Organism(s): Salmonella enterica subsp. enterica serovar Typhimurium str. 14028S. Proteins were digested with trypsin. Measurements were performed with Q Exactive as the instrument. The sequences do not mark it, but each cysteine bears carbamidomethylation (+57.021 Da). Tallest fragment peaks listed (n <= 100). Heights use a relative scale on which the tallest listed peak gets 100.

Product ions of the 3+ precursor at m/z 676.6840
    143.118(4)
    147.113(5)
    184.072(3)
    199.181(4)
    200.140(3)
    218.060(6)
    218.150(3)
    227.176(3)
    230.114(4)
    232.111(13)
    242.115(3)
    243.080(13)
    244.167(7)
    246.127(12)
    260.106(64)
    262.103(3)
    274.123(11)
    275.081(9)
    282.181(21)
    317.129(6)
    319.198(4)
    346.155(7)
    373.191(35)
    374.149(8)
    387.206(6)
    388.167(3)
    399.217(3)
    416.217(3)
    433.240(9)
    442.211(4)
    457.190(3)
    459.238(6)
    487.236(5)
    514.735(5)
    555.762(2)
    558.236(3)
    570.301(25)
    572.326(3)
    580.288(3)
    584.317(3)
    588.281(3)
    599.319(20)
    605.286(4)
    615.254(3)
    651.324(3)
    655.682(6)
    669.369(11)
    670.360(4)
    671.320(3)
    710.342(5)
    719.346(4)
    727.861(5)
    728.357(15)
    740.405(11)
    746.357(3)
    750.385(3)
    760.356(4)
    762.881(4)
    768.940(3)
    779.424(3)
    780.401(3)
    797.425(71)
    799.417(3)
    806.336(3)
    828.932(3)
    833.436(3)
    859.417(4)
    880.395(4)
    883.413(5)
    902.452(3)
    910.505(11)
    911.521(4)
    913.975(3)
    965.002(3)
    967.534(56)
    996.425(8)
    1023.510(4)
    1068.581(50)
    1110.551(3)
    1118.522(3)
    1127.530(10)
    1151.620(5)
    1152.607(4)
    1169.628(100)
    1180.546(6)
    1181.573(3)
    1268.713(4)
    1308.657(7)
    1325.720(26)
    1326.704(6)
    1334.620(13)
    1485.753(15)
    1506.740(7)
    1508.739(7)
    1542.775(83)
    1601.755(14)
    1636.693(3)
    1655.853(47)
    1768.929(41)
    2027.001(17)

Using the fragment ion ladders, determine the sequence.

Given a precursor m/z of 676.6840 and a charge of 3+, the neutral mass equals 2027.030 Da.

y series, C-terminal end first, starting from the mass of water plus a proton (19.018):
y1 147.113: +128.095 = K
y2 218.150: +71.037 = A
y3 319.198: +101.048 = T
y4 433.240: +114.042 = N
y5 570.301: +137.061 = H
y6 669.369: +99.068 = V
y7 740.405: +71.036 = A
y8 797.425: +57.020 = G
y9 910.505: +113.080 = L/I
y10 967.534: +57.029 = G
y11 1068.581: +101.047 = T
y12 1169.628: +101.047 = T
y(n) 1325.720: +156.092 = a gap that fits R, or G + V (order open)
y(n) 1485.753: +160.033 = C(+57.02)
y(n) 1542.775: +57.022 = G
y(n) 1655.853: +113.078 = L/I
y(n) 1768.929: +113.076 = L/I
MH+ - last y ion: 259.11 = a gap that fits C(+57.02) + V, or M + Q (order open)

With a proton (1.007) as the starting point, the b ladder from the N-terminus reads:
b2 260.106: +259.099 = a gap that fits C(+57.02) + V, or M + Q (order open)
b3 373.191: +113.085 = L/I
b(n) 760.356: +387.165 = an unread stretch
b(n) 859.417: +99.061 = V

The complement of y 1325.720 lies 57.03 from b 760.356: G

Partial sequence: [gap 259.099]LLGCGVTTGLGAVHNTAK. L = Leu or Ile.

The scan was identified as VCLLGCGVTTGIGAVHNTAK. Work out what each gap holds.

VC[Carbamidomethyl] accounts for the 259.099 gap (calc. 259.099).
Whole peptide: calculated 2027.029 Da, measured 2027.030.

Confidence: 99%
Marked peaks:
* 147.113 = y1
* 218.150 = y2
* 319.198 = y3
* 433.240 = y4
* 570.301 = y5
* 669.369 = y6
* 740.405 = y7
* 797.425 = y8
* 399.217 = y8++
* 910.505 = y9
* 967.534 = y10
* 1068.581 = y11
* 1169.628 = y12
* 1325.720 = y14
* 1485.753 = y15
* 1542.775 = y16
* 1655.853 = y17
* 1768.929 = y18
* 260.106 = b2
* 373.191 = b3
* 760.356 = b7
* 859.417 = b8
* 200.140 = y2-H2O
* 416.217 = y4-NH3
* 779.424 = y8-H2O
* 780.401 = y8-NH3
* 1151.620 = y12-H2O
* 1152.607 = y12-NH3
* 762.881 = y16-H2O++
* 232.111 = a2
* 199.181 = LL-CO internal
* 218.060 = GC internal
* 227.176 = LL internal
* 246.127 = CL-CO internal
* 274.123 = CL internal
* 275.081 = GCG internal
* 317.129 = CGV internal
* 374.149 = GCGV internal
* 387.206 = CLL internal
* 388.167 = LGCG internal